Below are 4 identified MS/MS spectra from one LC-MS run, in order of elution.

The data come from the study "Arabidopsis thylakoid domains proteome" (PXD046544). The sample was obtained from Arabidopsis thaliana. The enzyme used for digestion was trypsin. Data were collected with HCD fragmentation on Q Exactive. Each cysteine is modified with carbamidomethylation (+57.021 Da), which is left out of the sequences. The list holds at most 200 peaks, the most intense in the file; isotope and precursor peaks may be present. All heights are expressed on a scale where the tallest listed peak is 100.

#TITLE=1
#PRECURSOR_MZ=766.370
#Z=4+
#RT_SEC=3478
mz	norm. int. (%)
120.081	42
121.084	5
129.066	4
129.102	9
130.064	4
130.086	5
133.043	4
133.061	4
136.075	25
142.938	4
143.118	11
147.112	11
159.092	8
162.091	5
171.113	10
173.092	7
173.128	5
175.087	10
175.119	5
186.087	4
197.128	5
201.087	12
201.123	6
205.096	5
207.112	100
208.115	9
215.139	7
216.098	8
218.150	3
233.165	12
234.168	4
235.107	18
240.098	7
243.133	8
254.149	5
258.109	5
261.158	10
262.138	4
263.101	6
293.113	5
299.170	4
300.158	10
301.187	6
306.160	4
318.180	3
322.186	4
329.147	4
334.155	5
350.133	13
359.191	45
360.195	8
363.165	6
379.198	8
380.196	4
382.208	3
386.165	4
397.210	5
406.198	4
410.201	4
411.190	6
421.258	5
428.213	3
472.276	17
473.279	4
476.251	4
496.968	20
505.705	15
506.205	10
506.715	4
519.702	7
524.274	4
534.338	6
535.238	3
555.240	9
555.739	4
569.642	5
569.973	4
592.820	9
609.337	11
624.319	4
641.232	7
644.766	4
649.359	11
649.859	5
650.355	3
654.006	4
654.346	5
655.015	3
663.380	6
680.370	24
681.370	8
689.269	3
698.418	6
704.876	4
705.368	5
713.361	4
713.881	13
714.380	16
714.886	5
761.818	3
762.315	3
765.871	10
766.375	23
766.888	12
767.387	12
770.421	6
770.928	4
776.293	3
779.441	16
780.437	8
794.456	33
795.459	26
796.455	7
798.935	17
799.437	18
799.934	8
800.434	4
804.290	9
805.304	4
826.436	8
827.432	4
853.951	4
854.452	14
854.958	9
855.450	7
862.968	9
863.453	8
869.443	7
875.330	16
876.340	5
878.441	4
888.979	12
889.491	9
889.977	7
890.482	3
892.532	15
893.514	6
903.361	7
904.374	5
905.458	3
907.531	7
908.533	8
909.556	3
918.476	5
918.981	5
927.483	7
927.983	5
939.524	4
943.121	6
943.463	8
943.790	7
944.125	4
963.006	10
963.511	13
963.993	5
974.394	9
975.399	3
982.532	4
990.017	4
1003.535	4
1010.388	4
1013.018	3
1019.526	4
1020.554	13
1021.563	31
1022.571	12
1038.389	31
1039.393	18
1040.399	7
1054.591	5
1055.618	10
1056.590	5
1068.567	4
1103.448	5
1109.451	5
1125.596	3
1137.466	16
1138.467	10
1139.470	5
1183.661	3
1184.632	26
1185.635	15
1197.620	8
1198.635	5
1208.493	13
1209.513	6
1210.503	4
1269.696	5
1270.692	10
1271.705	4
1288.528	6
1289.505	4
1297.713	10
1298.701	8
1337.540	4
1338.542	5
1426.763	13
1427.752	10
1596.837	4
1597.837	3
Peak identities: immonium F at 120.081, immonium F 13C at 121.084, y1-H2O+ at 129.102, y1-NH3+ at 130.086, immonium C(cam) at 133.043, immonium Y at 136.075, internal-VA-CO at 143.118, y1+ at 147.112, internal-VA at 171.113, internal-AE-CO at 173.092, internal-QG at 186.087, internal-AE at 201.087, a2+ at 207.112, a2+ 13C at 208.115, internal-IE-CO at 215.139, b2+ at 235.107, internal-EQ-H2O at 240.098, internal-IE at 243.133, internal-EQ at 258.109, y2+ at 262.138, internal-FD at 263.101, internal-EY at 293.113, internal-QGI at 299.170, internal-AHL at 322.186, internal-AEQ at 329.147, b3+ at 350.133, y3+ at 359.191, y3+ 13C at 360.195, internal-AEQG at 386.165, internal-ELY at 406.198, internal-LVAH at 421.258, internal-VAEQ at 428.213, y4+ at 472.276, y4+ 13C at 473.279, y12+++ at 476.251, b8++ at 519.702, internal-ELYE at 535.238, y10++ at 592.820, y5+ at 609.337, y11++ at 649.359, y11++ 13C at 649.859, y6+ at 680.370, y6+ 13C at 681.370, y12-H2O++ at 704.876, y12-NH3++ at 705.368, y12++ at 713.881, y12++ 13C at 714.380, y12++ 13C2 at 714.886, b13++ at 761.818, b13++ 13C at 762.315, y13++ at 770.421, y13++ 13C at 770.928, y7+ at 779.441, y14++ at 798.935, y14++ 13C at 799.437, y14++ 13C2 at 799.934, y14++ 13C3 at 800.434, y15-H2O++ at 853.951, y15-NH3++ at 854.452, y15-NH3++ 13C at 854.958, y15++ at 862.968, b7+ at 875.330, b7+ 13C at 876.340, y8+ at 892.532, y16-H2O++ at 918.476, y16-H2O++ 13C at 918.981, y16++ at 927.483, y16++ 13C at 927.983, y24+++ at 943.121, y24+++ 13C at 943.463, y24+++ 13C2 at 943.790, y24+++ 13C3 at 944.125, y17++ at 963.006, y17++ 13C at 963.511, y9+ at 1021.563, y9+ 13C at 1022.571, b8+ at 1038.389, b8+ 13C at 1039.393, b8+ 13C2 at 1040.399, b9+ at 1137.466, b9+ 13C at 1138.467, b9+ 13C2 at 1139.470, y10+ at 1184.632, y10+ 13C at 1185.635, b10+ at 1208.493, y11+ at 1297.713, b11+ at 1337.540, b11+ 13C at 1338.542, y12+ at 1426.763
Interpretation: SFDVCHEYVAEQGIELYELVAHLPDK at M+1, 0.99

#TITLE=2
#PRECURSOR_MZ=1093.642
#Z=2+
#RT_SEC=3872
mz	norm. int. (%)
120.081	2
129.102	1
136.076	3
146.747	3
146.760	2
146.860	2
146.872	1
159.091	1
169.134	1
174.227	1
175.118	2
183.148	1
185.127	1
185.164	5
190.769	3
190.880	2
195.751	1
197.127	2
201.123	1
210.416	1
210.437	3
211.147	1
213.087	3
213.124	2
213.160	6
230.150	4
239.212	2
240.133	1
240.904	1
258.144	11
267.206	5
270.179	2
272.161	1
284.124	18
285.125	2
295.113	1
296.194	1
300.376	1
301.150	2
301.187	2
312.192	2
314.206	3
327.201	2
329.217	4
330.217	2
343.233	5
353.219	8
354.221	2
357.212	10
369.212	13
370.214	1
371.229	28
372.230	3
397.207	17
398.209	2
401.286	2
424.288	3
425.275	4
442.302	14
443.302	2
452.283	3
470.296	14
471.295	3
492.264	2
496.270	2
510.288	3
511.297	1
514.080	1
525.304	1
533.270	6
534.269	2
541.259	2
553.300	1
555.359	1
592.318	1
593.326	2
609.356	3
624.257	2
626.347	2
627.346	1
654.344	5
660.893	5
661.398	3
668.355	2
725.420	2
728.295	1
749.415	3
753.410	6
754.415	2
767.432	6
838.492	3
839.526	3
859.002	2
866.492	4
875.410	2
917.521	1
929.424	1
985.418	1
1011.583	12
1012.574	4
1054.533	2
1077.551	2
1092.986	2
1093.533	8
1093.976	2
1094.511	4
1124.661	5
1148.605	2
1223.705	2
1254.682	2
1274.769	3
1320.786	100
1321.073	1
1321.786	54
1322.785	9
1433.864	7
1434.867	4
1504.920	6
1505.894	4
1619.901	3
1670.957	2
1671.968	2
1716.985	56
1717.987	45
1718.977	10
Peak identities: internal-VP-CO at 169.134, y1+ at 175.118, internal-AI at 185.127, a2+ at 185.164, internal-VP at 197.127, internal-VT at 201.123, internal-PD at 213.087, b2+ at 213.160, internal-VTG-H2O at 240.133, internal-VTG at 258.144, internal-VIG at 270.179, internal-PDA at 284.124, internal-PDA 13C at 285.125, b3-H2O+ at 296.194, b3+ at 314.206, a4+ at 343.233, b4-H2O+ at 353.219, b4-H2O+ 13C at 354.221, internal-VTGV at 357.212, b4+ at 371.229, b4+ 13C at 372.230, internal-PDAI at 397.207, internal-PDAI 13C at 398.209, y3+ at 401.286, a5+ at 442.302, a5+ 13C at 443.302, b5-H2O+ at 452.283, b5+ at 470.296, b5+ 13C at 471.295, internal-PDAIPV at 593.326, y12++ at 660.893, y12++ 13C at 661.398, a8+ at 725.420, b8+ at 753.410, b8+ 13C at 754.415, y7+ at 839.526, y16++ at 859.002, b9+ at 866.492, y9+ at 1011.583, y10+ at 1124.661, y12+ at 1320.786, y12+ 13C at 1321.786, y12+ 13C2 at 1322.785, y13+ at 1433.864, y13+ 13C at 1434.867, y14+ at 1504.920, y16+ at 1716.985, y16+ 13C at 1717.987, y16+ 13C2 at 1718.977
Interpretation: IVTGVPDAIPVIGS[Formyl]PLVELLR, 0.85

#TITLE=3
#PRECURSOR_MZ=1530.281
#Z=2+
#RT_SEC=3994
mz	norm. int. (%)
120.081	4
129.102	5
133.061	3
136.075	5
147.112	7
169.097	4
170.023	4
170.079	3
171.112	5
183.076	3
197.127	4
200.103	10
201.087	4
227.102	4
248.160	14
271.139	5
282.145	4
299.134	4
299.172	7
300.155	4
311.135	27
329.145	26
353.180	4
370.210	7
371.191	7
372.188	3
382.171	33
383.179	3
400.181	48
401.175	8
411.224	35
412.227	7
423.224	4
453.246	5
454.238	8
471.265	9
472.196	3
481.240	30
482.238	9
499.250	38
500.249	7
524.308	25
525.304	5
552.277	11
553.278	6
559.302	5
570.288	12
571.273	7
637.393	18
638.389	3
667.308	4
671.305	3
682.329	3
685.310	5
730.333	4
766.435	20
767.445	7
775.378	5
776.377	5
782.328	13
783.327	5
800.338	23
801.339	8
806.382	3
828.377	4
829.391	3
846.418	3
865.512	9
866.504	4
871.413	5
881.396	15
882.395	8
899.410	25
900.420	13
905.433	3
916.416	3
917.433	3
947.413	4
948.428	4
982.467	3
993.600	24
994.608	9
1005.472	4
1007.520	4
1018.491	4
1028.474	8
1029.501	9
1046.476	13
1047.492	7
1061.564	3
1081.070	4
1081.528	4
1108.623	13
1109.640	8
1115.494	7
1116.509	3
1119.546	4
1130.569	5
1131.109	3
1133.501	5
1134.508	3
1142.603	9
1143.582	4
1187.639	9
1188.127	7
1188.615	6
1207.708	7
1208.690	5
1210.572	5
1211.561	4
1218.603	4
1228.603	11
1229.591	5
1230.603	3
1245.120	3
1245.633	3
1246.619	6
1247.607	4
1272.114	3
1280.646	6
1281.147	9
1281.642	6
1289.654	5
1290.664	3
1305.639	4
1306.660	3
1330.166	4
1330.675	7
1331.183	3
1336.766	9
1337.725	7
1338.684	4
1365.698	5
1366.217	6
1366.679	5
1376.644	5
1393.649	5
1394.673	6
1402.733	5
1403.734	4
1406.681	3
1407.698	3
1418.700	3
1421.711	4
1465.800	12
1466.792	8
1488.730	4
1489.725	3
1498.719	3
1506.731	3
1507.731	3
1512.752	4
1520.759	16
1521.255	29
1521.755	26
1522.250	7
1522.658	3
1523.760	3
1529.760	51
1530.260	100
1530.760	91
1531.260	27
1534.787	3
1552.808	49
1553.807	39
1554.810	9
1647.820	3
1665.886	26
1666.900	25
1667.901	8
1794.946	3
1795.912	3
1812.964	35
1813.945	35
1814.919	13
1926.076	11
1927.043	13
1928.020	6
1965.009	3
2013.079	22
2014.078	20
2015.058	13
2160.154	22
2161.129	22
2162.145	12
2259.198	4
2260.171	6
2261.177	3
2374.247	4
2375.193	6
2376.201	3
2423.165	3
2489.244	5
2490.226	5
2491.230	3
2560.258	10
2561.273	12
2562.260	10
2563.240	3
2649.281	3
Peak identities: immonium F at 120.081, y1-H2O+ at 129.102, immonium Y at 136.075, y1+ at 147.112, internal-AV at 171.112, b2-H2O+ at 183.076, internal-AQ at 200.103, b2+ at 201.087, y2+ at 248.160, internal-AQA at 271.139, internal-QAV at 299.172, b3-H2O+ at 311.135, b3+ at 329.145, internal-AQAV at 370.210, a4+ at 372.188, b4-H2O+ at 382.171, b4+ at 400.181, y3+ at 411.224, y3+ 13C at 412.227, b5-H2O+ at 481.240, b5-H2O+ 13C at 482.238, b5+ at 499.250, b5+ 13C at 500.249, y4+ at 524.308, b6-H2O+ at 552.277, b6-H2O+ 13C at 553.278, b6+ at 570.288, y5+ at 637.393, b7-H2O+ at 667.308, b7+ at 685.310, y6+ at 766.435, y6+ 13C at 767.445, b8-H2O+ at 782.328, b8-H2O+ 13C at 783.327, b8+ at 800.338, b8+ 13C at 801.339, y7+ at 865.512, a9+ at 871.413, b9-H2O+ at 881.396, b9-H2O+ 13C at 882.395, b9+ at 899.410, b9+ 13C at 900.420, y8+ at 993.600, y8+ 13C at 994.608, b10-H2O+ at 1028.474, b10+ at 1046.476, y9+ at 1108.623, b11-H2O+ at 1115.494, b11+ at 1133.501, b11+ 13C at 1134.508, y20++ at 1187.639, y10+ at 1207.708, a12+ at 1218.603, b12-H2O+ at 1228.603, b12-NH3+ at 1229.591, b12-NH3+ 13C at 1230.603, y21++ at 1245.120, b12+ at 1246.619, y22++ at 1280.646, y22++ 13C at 1281.147, y22++ 13C2 at 1281.642, y23++ at 1330.166, y23++ 13C at 1330.675, y23++ 13C2 at 1331.183, y24++ at 1365.698, b13-NH3+ at 1376.644, b13+ at 1393.649, y12+ at 1465.800, y12+ 13C at 1466.792, b14-H2O+ at 1488.730, b14-H2O+ 13C at 1489.725, b14+ at 1506.731, b14+ 13C at 1507.731, parent-H2O++ at 1520.759, parent-H2O++ 13C at 1521.255, parent-H2O++ 13C2 at 1521.755, parent-H2O++ 13C3 at 1522.250, y13-H2O+ at 1534.787, y13+ at 1552.808, y13+ 13C at 1553.807, y13+ 13C2 at 1554.810, y14+ at 1665.886, y14+ 13C at 1666.900, y14+ 13C2 at 1667.901, y15-H2O+ at 1794.946, y15-NH3+ at 1795.912, y15+ at 1812.964, y16+ at 1926.076, y17+ at 2013.079, y17+ 13C at 2014.078, y18+ at 2160.154, y19+ at 2259.198, y20+ at 2374.247, y21+ at 2489.244, y22+ at 2560.258, y22+ 13C at 2561.273, y22+ 13C2 at 2562.260
Interpretation: EAQAVADDVFSLFISEEVDKVELLYTK at M+1, 0.99

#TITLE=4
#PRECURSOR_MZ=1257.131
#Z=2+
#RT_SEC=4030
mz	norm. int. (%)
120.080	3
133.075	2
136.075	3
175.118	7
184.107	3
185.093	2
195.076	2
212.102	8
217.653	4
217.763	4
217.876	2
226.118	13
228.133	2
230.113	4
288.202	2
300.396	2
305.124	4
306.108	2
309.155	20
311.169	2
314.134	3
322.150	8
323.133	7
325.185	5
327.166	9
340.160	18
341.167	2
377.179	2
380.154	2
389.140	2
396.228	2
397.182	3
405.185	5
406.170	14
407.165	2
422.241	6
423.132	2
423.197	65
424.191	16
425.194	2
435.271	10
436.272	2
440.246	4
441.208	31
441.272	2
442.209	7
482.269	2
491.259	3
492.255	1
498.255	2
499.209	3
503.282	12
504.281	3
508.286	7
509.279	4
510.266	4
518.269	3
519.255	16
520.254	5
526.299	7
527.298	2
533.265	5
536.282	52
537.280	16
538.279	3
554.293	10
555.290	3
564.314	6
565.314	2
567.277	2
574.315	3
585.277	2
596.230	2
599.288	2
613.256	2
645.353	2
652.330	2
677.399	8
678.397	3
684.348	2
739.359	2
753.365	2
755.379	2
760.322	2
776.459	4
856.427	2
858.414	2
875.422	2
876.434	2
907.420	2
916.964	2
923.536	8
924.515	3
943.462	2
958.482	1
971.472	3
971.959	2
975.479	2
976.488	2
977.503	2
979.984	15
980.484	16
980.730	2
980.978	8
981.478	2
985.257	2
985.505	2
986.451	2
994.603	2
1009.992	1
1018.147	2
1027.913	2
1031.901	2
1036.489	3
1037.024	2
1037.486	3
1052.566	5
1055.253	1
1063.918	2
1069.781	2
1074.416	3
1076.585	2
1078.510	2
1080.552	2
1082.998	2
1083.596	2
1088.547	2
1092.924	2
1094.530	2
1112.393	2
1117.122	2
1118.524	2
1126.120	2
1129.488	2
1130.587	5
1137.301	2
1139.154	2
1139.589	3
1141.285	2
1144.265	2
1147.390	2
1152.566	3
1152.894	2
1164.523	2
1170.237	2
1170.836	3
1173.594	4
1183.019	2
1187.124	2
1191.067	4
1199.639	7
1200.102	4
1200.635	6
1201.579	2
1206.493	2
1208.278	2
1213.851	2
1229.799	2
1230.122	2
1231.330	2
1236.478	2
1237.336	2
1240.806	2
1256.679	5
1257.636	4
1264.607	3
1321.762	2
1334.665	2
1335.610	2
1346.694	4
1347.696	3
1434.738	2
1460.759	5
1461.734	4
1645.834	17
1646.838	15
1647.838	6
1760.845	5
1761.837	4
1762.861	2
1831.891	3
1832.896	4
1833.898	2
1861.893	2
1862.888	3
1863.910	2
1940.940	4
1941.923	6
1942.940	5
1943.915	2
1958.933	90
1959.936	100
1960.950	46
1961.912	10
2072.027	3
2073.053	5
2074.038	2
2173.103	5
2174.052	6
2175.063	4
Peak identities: immonium F at 120.080, y1+ at 175.118, a2+ at 184.107, b2-NH3+ at 195.076, b2+ at 212.102, internal-PQ at 226.118, internal-QT at 230.113, y2+ at 288.202, internal-PQT-H2O at 309.155, internal-PTD at 314.134, b3-H2O+ at 322.150, b3-NH3+ at 323.133, internal-PQT at 327.166, b3+ at 340.160, b3+ 13C at 341.167, b4-H2O+ at 423.197, b4-NH3+ at 424.191, b4-NH3+ 13C at 425.194, y3+ at 435.271, y3+ 13C at 436.272, internal-PQTI at 440.246, b4+ at 441.208, b4+ 13C at 442.209, internal-PTDGQ at 499.209, internal-LEFI at 503.282, internal-LEFI 13C at 504.281, a5+ at 526.299, a5+ 13C at 527.298, b5-H2O+ at 536.282, b5-H2O+ 13C at 537.280, b5-H2O+ 13C2 at 538.279, b5+ at 554.293, y4+ at 564.314, y4+ 13C at 565.314, internal-PTDGQN at 613.256, y5+ at 677.399, y5+ 13C at 678.397, y6+ at 776.459, b9-NH3+ at 907.420, y7+ at 923.536, y16-NH3++ at 971.472, y16++ at 979.984, y16++ 13C at 980.484, y16++ 13C2 at 980.978, y16++ 13C3 at 981.478, y8+ at 1052.566, y20-NH3++ at 1191.067, y9+ at 1199.639, y9+ 13C at 1200.635, y10+ at 1346.694, y10+ 13C at 1347.696, y11+ at 1460.759, y13+ at 1645.834, y13+ 13C at 1646.838, y13+ 13C2 at 1647.838, y14+ at 1760.845, y14+ 13C at 1761.837, y15+ at 1861.893, y15+ 13C at 1862.888, y16-H2O+ at 1940.940, y16-NH3+ at 1941.923, y16-NH3+ 13C at 1942.940, y16+ at 1958.933, y16+ 13C at 1959.936, y16+ 13C2 at 1960.950, y17+ at 2072.027, y18+ at 2173.103
Interpretation: NPQTIPTDGQNFFEFVLEFIR at M+1, 0.99